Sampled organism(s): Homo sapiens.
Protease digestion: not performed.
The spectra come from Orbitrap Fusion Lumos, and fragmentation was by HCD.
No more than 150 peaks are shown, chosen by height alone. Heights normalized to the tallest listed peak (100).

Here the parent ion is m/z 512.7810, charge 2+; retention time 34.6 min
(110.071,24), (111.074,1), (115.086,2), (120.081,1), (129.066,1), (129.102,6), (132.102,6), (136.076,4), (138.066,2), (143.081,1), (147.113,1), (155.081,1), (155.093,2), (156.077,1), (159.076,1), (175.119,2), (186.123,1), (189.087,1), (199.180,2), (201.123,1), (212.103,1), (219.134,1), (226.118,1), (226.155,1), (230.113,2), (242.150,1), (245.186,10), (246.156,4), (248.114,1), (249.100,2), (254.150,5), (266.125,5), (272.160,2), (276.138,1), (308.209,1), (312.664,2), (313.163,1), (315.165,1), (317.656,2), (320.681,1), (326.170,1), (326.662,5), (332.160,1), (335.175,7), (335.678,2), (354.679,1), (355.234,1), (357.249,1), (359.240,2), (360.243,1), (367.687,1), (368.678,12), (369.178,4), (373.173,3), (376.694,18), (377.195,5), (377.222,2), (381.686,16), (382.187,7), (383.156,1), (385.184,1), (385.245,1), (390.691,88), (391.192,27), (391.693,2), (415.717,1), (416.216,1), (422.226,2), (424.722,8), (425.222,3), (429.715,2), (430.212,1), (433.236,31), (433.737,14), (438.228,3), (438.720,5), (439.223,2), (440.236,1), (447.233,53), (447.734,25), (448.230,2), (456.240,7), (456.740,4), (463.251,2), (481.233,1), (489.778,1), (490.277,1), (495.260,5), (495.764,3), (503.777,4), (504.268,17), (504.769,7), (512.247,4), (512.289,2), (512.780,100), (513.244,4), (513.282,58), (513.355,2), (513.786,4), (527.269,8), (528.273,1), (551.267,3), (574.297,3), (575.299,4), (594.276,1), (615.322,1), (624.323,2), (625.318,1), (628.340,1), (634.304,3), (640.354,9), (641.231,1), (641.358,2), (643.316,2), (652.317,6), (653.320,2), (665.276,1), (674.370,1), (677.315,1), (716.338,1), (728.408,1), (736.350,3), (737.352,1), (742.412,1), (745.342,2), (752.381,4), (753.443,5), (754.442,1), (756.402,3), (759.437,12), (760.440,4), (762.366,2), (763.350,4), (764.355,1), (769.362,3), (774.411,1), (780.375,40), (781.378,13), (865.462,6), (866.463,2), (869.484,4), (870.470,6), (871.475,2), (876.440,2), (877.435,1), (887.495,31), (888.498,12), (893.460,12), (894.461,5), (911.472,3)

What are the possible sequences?
HQRETQLI
Confidence: 99%

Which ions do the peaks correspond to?
- y1, 132.102
- y2, 245.186
- y6, 759.437
- y7, 887.495
- b2, 266.125
- b3, 422.226
- b4, 551.267
- b4²⁺, 276.138
- b5, 652.317
- b5²⁺, 326.662
- b6, 780.375
- b6²⁺, 390.691
- b7, 893.460
- b7²⁺, 447.233
- y3-H2O, 355.234
- y6-NH3, 742.412
- y7-H2O, 869.484
- y7-NH3, 870.470
- b2-H2O, 248.114
- b2-NH3, 249.100
- b5-H2O, 634.304
- b5-H2O²⁺, 317.656
- b6-H2O, 762.366
- b6-NH3, 763.350
- b6-H2O²⁺, 381.686
- b7-NH3, 876.440
- b7-H2O²⁺, 438.228
- b7-NH3²⁺, 438.720
- a5, 624.323
- a6, 752.381
- a7, 865.462
- p-H2O²⁺, 503.777
- p-NH3²⁺, 504.268
- p²⁺, 512.780
- int. TQ-H2O, 212.103
- int. TQ, 230.113
- int. QL, 242.150
- imm. H, 110.071
- imm. H+i, 111.074
- b6-H2O²⁺+i, 382.187
- b6²⁺+i, 391.192
- b6²⁺+2i, 391.693
- b7-NH3²⁺+i, 439.223
- b7²⁺+i, 447.734
- p-NH3²⁺+i, 504.769
- p²⁺+i, 513.282
- p²⁺+2i, 513.786
- b5+i, 653.320
- y6+i, 760.440
- b6-NH3+i, 764.355
- b6+i, 781.378
- a7+i, 866.463
- y7-NH3+i, 871.475
- y7+i, 888.498
- b7+i, 894.461

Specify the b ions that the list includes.
b2, b3, b4, b5, b6 and b7.

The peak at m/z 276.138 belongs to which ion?
At m/z 276.138 the ion is b4²⁺, which denotes the first 4 residues (HQRE), charge 2+.

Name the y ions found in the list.
y1, y2, y6 and y7.

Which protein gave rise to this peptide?
Zinc finger protein 624 (ZNF624, Q9P2J8), residues 858 to 865.